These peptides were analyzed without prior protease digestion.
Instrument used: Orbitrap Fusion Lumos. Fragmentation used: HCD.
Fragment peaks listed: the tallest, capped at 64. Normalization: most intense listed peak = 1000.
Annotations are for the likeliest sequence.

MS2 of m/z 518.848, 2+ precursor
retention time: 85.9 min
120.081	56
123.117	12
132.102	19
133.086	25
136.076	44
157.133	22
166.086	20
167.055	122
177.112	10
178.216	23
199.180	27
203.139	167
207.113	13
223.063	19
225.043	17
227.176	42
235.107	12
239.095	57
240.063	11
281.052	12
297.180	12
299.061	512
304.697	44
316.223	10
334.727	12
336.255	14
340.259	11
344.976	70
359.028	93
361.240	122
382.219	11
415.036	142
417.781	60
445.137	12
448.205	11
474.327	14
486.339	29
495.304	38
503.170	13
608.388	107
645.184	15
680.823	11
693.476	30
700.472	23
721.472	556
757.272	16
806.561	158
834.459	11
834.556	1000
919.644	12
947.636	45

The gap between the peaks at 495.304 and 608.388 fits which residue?
The two peaks differ by 113.084; this matches leucine or isoleucine (L/I), residue mass 113.084.

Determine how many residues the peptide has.
9 amino acid residues.

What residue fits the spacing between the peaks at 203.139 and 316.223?
The residue mass of leucine or isoleucine (L/I) is 113.084, which matches the gap of 113.084.

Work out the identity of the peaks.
[(203.139, "y2 +LA"), (316.223, "y3 +L"), (382.219, "b3 +RPQ"), (495.304, "b4 +I"), (608.388, "b5 +L"), (304.697, "b5^2"), (721.472, "b6 +L"), (361.240, "b6^2"), (834.556, "b7 +L"), (417.781, "b7^2"), (947.636, "b8 +L"), (474.327, "b8^2"), (693.476, "a6"), (806.561, "a7"), (919.644, "a8"), (199.180, "internal IL-CO"), (227.176, "internal IL"), (340.259, "internal ILL")]

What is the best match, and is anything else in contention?
RPQILLLLA, probability 0.98